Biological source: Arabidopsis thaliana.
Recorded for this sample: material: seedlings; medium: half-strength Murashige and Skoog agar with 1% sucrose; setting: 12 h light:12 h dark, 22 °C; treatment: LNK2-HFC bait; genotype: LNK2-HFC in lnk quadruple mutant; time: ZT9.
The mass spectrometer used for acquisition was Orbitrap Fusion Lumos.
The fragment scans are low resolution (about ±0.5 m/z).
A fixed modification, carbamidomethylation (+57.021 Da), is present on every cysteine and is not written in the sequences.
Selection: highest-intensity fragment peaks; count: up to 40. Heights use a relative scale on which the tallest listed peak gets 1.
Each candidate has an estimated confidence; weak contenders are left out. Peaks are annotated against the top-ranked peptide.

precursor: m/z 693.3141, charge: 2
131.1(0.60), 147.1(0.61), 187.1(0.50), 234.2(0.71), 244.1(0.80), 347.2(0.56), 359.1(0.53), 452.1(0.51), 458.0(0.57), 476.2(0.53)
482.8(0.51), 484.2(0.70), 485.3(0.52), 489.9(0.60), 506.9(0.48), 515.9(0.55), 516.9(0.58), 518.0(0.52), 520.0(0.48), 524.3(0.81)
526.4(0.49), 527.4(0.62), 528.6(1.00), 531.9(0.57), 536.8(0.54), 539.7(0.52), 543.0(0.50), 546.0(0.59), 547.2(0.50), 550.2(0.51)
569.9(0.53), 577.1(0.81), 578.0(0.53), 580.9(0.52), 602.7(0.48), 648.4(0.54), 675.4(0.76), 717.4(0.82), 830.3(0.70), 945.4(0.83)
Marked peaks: 945.4: y9-H3PO4 | 717.4: y7-H3PO4 | 577.1: y5 | 234.2: y2 | 830.3: y8-H3PO4 | 147.1: y1 | 458.0: b4 | 347.2: y3 | 648.4: y6 | 476.2: y4 | 187.1: a2
Best candidate: VDQDLS(ph)ATELSK
ID confidence: almost certain, 98%
Modifications: phosphorylation on S6
Monoisotopic mass: 1384.6123 Da
Mass error: +1.0 ppm
Backbone bonds with an ion: 7 of 11
Residues the ladder does not order: V1-D4, L5-S6